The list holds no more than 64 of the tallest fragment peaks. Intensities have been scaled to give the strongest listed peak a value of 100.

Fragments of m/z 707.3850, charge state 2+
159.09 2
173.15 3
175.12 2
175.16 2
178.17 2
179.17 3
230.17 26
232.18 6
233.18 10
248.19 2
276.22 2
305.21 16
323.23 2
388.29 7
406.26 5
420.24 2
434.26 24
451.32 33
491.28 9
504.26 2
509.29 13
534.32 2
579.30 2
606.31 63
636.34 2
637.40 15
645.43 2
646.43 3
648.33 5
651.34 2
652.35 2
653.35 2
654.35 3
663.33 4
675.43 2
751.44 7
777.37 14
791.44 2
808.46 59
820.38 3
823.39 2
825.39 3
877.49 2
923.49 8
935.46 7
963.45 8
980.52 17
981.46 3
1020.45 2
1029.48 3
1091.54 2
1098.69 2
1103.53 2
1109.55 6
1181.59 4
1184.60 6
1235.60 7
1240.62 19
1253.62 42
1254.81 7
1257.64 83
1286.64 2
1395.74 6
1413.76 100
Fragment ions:
mz,ion
1413.76,parent+
606.31,b3+
808.46,y4+
451.32,y1+
434.26,b1+
980.52,y6+
305.21,tag ion
637.40,y2+
777.37,b5+
491.28,b2+
963.45,b6+
923.49,y5+
935.46,a6+
751.44,y3+
406.26,a1+
663.33,b4+
791.44,y4-NH3+
159.09,immonium W
First choice: (+304.21)-EGDGNWK(+304.21) (confidence 99%)
Calculated mass: 1412.7545 Da
Cleavages seen: 6 of 6
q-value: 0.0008
Source protein: Sodium/potassium-transporting ATPase subunit beta (ATP1B1, A0A9F3W1V6)
Measured neutral mass: 1412.755 Da

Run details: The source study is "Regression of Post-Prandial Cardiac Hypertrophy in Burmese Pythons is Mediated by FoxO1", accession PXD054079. Material from Python bivittatus was analysed. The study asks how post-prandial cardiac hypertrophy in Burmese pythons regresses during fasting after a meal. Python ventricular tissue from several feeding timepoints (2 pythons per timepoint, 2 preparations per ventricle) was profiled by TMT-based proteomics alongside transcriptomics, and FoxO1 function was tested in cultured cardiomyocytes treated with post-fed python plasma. Experimental condition: material: heart ventricle tissue; mixed: pooled feeding timepoints (TMT multiplex). The digesting enzyme was trypsin. The measurements were made on Q Exactive HF-X. Processing: isotope clusters collapsed and converted to charge 1; other peaks left as measured.